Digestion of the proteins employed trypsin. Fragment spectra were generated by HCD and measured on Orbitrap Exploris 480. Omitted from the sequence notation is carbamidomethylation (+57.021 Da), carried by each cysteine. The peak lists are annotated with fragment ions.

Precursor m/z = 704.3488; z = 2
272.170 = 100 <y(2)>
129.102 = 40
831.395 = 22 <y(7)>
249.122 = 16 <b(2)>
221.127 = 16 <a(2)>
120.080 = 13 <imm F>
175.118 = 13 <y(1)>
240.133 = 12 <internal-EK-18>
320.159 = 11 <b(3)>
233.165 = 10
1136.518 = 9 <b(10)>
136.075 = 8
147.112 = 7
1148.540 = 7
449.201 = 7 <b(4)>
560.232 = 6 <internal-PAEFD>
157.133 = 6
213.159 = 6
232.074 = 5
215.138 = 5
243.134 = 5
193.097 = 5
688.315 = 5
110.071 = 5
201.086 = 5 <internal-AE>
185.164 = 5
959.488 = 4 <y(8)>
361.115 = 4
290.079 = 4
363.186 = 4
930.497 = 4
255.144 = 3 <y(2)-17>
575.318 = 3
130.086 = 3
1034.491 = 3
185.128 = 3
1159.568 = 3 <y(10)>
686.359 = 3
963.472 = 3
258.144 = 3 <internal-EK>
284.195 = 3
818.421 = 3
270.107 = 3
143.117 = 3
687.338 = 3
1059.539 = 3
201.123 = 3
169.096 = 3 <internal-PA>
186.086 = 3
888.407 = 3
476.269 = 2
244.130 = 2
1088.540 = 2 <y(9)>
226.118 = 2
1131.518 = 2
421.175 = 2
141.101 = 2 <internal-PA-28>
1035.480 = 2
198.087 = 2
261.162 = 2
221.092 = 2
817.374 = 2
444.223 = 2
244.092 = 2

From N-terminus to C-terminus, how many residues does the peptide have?
It has 12 residues.

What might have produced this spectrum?
TFAEKPAEFDPR (high)

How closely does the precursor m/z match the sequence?
Expected m/z 704.3488; deviation 0.0 ppm.